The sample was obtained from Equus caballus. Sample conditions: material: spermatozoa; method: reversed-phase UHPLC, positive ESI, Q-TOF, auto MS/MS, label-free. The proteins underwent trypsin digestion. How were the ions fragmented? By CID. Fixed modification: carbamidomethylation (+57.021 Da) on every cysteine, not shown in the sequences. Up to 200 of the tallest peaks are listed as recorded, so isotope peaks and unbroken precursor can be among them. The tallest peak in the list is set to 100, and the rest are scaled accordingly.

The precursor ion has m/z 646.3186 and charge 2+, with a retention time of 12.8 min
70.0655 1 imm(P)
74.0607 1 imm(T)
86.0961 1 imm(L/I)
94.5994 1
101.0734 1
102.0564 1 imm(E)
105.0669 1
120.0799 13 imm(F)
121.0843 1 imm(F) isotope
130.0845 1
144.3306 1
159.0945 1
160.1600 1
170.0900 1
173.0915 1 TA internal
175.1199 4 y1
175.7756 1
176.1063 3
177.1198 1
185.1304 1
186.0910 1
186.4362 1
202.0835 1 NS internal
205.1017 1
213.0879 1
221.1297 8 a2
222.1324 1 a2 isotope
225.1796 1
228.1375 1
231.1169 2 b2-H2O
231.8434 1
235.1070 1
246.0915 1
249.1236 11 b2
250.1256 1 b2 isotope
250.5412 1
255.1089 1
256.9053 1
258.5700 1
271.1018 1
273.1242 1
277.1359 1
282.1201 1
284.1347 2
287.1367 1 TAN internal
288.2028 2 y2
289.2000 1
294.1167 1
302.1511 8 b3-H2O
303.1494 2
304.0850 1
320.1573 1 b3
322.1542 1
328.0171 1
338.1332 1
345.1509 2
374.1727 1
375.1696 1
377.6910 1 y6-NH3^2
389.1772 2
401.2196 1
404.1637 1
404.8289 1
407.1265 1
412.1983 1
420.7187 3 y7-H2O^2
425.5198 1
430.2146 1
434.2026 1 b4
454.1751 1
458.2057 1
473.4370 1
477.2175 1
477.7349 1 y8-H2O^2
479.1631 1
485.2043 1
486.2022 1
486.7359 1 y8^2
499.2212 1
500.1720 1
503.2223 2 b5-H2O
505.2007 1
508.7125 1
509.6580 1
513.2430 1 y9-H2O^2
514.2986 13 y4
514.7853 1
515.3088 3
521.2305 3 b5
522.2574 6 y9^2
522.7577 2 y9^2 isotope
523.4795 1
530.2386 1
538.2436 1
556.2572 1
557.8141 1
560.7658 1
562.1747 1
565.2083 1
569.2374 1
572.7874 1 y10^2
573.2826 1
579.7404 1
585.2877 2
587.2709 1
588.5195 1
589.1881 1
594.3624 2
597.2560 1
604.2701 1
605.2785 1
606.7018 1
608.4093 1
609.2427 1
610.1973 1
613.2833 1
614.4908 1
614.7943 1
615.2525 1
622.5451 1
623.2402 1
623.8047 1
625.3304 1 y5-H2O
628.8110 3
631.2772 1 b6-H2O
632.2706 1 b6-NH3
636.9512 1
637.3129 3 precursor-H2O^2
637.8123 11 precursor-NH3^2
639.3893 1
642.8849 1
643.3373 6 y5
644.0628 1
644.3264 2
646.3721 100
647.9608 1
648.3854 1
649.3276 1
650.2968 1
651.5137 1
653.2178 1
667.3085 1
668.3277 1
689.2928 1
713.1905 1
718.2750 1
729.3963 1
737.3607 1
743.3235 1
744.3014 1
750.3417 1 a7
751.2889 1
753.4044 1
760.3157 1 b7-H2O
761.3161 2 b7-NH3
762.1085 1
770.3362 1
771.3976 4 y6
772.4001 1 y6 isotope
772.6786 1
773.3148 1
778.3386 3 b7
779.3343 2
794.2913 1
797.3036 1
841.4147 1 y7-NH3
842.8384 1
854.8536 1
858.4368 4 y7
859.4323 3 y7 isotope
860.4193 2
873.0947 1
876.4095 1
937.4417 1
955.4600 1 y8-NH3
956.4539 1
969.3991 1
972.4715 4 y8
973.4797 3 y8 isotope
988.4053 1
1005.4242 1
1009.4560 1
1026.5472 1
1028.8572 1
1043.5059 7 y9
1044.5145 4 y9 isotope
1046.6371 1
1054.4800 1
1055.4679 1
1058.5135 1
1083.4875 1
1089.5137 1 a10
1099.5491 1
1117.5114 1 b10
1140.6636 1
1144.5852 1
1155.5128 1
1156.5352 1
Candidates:
- FTANSQEPEIR | 0.99
Modified residues: none
Chemical formula: C55H86N16O20
Theoretical neutral mass: 1290.6204 Da
Intensity explained: 43%
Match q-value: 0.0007
Observed mass: 1290.623 Da